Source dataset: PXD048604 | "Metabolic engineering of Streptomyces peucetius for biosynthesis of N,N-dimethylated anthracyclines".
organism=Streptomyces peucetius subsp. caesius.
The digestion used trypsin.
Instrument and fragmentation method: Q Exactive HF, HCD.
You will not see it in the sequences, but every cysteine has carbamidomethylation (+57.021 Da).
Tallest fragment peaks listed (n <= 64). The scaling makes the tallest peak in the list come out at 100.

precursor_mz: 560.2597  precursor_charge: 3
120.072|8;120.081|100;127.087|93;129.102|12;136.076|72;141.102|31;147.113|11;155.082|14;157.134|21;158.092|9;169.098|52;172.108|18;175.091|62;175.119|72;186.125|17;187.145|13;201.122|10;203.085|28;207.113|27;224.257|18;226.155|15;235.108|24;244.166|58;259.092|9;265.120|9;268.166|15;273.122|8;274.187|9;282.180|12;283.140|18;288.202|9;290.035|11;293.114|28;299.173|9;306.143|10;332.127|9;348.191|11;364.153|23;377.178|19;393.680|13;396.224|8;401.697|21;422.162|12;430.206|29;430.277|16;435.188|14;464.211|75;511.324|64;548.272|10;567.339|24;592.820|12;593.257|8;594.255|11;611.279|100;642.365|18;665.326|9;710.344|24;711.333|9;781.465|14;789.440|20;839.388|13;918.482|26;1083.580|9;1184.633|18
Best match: LAYEAYEEVFSSDR
Confidence in the match: firm, 99%
Error: +3.0 ppm
Explained intensity: 38%
Neutral mass: 1677.757 Da
Ion assignments:
120.072|8 (?);120.081|100 (immonium F);127.087|93 (?);129.102|12 (?);136.076|72 (immonium Y);141.102|31 (?);147.113|11 (?);155.082|14 (?);157.134|21 (a2+);158.092|9 (y1-NH3+);169.098|52 (?);172.108|18 (?);175.091|62 (?);175.119|72 (y1+);186.125|17 (?);187.145|13 (?);201.122|10 (?);203.085|28 (?);207.113|27 (?);224.257|18 (?);226.155|15 (?);235.108|24 (?);244.166|58 (?);259.092|9 (?);265.120|9 (?);268.166|15 (?);273.122|8 (y2-NH3+);274.187|9 (?);282.180|12 (?);283.140|18 (?);288.202|9 (?);290.035|11 (?);293.114|28 (?);299.173|9 (?);306.143|10 (y5++);332.127|9 (?);348.191|11 (b3+);364.153|23 (internal AYE);377.178|19 (y3+);393.680|13 (?);396.224|8 (?);401.697|21 (?);422.162|12 (?);430.206|29 (?);430.277|16 (?);435.188|14 (internal AYEA);464.211|75 (y4+);511.324|64 (?);548.272|10 (b5+);567.339|24 (?);592.820|12 (?);593.257|8 (?);594.255|11 (y5-NH3+);611.279|100 (y5+);642.365|18 (?);665.326|9 (?);710.344|24 (y6+);711.333|9 (b6+);781.465|14 (?);789.440|20 (?);839.388|13 (y7+);918.482|26 (?);1083.580|9 (?);1184.633|18 (?)